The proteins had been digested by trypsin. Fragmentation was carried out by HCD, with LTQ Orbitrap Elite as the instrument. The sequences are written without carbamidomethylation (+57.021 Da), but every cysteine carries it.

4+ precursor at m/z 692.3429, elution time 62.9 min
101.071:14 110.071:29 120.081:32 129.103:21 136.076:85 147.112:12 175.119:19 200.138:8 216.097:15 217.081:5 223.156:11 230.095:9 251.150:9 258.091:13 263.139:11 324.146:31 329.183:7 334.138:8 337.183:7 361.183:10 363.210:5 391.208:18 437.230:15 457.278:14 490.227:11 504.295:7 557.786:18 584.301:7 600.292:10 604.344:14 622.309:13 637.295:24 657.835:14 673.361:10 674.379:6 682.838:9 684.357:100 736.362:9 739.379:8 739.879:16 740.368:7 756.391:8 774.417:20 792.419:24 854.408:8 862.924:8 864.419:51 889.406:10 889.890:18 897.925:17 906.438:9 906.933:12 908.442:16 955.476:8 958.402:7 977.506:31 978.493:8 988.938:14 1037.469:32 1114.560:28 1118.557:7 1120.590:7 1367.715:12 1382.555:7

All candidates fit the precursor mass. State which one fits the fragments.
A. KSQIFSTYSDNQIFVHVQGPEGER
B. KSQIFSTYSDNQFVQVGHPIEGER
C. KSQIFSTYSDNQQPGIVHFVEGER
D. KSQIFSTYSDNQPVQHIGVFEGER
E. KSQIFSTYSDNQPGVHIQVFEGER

Selected: E, KSQIFSTYSDNQPGVHIQVFEGER.

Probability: 99%
Peak labels: Q immonium = 101.071; H immonium = 110.071; F immonium = 120.081; Y immonium = 136.076; y1+ = 175.119; internal SQ = 216.097; internal HI-CO = 223.156; internal HI = 251.150; internal SQI = 329.183; internal FEG = 334.138; b6-H2O++ = 337.183; y3+ = 361.183; internal PGVH = 391.208; b4+ = 457.278; y4+ = 490.227; internal PGVHI = 504.295; y9++ = 557.786; b5+ = 604.344; y5+ = 637.295; b6-H2O+ = 673.361; y12++ = 684.357; y6+ = 736.362; y13-H2O++ = 739.379; y13-NH3++ = 739.879; b7-H2O+ = 774.417; b7+ = 792.419; y15-NH3++ = 854.408; y15++ = 862.924; y7+ = 864.419; y16-NH3++ = 897.925; y16++ = 906.438; y16++ iso1 = 906.933; b8+ = 955.476; y8+ = 977.506; y9+ = 1114.560; y12+ = 1367.715